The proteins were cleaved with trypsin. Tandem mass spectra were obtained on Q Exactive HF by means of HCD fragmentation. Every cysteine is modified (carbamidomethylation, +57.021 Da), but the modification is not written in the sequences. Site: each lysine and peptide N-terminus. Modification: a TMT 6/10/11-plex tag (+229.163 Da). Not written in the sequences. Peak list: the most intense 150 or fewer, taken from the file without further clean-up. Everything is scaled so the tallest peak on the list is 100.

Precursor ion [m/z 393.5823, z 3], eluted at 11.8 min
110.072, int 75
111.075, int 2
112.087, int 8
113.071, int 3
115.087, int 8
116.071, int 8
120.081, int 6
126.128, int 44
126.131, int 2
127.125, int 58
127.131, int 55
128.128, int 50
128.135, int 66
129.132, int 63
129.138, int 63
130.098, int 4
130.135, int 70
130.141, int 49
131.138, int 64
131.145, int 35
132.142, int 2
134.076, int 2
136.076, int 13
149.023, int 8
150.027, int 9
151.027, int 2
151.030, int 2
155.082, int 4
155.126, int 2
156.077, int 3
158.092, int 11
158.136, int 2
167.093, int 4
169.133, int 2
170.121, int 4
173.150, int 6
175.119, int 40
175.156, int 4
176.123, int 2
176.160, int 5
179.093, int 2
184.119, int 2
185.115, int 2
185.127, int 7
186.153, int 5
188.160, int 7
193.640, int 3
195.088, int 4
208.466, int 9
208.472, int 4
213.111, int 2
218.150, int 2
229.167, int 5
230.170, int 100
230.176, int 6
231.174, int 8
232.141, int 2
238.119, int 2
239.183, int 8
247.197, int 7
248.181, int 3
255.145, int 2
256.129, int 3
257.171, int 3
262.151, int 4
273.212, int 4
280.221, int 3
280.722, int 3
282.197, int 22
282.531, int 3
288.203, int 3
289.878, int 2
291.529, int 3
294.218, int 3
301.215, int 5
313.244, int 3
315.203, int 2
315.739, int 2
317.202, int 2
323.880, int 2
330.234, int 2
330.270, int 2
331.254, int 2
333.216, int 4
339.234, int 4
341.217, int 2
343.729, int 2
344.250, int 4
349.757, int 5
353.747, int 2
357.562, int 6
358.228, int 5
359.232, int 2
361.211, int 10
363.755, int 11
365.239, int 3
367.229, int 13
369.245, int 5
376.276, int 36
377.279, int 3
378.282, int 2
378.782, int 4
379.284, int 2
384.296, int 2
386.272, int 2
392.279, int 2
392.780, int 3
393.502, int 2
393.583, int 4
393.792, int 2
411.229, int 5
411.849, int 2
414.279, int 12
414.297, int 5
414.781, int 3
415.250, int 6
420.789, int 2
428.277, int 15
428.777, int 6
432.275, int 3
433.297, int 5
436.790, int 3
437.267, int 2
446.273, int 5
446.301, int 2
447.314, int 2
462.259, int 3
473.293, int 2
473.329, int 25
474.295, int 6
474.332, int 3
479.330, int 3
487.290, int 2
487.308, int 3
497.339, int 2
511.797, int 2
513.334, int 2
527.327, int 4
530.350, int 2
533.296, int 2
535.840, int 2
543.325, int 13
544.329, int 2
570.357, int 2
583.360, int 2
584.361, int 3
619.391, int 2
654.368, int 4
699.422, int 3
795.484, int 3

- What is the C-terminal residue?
  Arginine, written R.

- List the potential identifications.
  HLRPGTLR - very high

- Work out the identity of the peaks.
  110.072 imm. H | 111.075 imm. H M+1 | 112.087 imm. R-NH3 | 126.128 reporter ion | 126.131 reporter ion | 127.125 reporter ion | 127.131 reporter ion | 128.128 reporter ion | 128.135 reporter ion | 129.132 reporter ion | 129.138 reporter ion | 130.135 reporter ion | 130.141 reporter ion | 131.138 reporter ion | 131.145 reporter ion | 132.142 reporter ion M+1 | 158.092 y(1)-NH3 | 175.119 y(1) | 176.123 y(1) M+1 | 184.119 b(1) 2+ | 230.170 whole tag | 231.174 whole tag M+1 | 238.119 int. PGT-H2O | 256.129 int. PGT | 288.203 y(2) | 339.234 a(1) | 358.228 b(4)-H2O 2+ | 367.229 b(1) | 393.583 p 3+ | 437.267 b(6)-H2O 2+ | 446.273 y(4) | 543.325 y(5) | 544.329 y(5) M+1 | 619.391 b(3)-NH3 | 699.422 y(6) | 795.484 y(7)-NH3